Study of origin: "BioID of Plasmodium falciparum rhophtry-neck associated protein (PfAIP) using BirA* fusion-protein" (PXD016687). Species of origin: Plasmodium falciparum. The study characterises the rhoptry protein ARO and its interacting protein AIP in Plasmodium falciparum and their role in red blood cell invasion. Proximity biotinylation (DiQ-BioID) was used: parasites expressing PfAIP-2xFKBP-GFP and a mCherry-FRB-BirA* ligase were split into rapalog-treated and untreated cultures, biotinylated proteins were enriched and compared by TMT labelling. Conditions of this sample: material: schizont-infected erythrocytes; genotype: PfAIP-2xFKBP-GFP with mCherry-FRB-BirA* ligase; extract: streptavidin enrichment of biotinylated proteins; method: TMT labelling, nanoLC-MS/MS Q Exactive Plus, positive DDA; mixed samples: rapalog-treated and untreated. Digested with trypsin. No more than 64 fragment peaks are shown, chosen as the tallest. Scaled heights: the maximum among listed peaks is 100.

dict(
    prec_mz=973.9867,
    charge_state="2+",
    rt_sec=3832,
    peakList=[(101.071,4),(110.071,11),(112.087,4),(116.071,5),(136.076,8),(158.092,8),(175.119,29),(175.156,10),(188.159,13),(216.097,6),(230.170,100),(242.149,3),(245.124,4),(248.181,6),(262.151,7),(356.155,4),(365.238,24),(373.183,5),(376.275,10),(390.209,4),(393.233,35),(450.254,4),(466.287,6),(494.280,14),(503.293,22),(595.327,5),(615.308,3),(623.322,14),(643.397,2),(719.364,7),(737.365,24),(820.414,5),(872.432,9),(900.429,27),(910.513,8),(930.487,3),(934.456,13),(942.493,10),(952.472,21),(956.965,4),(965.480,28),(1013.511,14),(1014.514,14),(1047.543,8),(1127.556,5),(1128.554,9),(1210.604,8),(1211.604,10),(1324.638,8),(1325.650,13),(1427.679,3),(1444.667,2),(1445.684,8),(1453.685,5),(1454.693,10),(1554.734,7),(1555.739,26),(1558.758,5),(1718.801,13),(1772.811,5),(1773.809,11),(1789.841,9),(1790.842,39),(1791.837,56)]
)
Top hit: [TMT6plex]-YTENYINTSELQSR [confident]
Modified residues: a TMT 6/10/11-plex tag on the N-terminus
Chemical formula: C81[13C]4H132N21[15N]O30
Precursor error: +0.2 ppm
From protein: Uncharacterized protein (PF3D7_0526800, Q8I3J7)
Location: 258-271
Observed mass: 1945.959 Da
Ions assigned: [(101.071, "immonium Q"), (112.087, "immonium R-NH3"), (136.076, "immonium Y"), (158.092, "y1-NH3"), (175.119, "y1"), (216.097, "internal NT"), (230.170, "tag ion"), (242.149, "internal LQ"), (245.124, "y2-NH3"), (262.151, "y2"), (365.238, "a1"), (373.183, "y3-NH3"), (390.209, "y3"), (393.233, "b1"), (466.287, "a2"), (494.280, "b2"), (503.293, "y4"), (595.327, "a3"), (615.308, "y5-NH3"), (623.322, "b3"), (719.364, "y6"), (737.365, "b4"), (820.414, "y7"), (872.432, "a5"), (900.429, "b5"), (934.456, "y8"), (1013.511, "b6"), (1014.514, "b6 iso1"), (1047.543, "y9"), (1127.556, "b7"), (1210.604, "y10"), (1211.604, "y10 iso1"), (1324.638, "y11"), (1444.667, "b10"), (1453.685, "y12"), (1554.734, "y13")]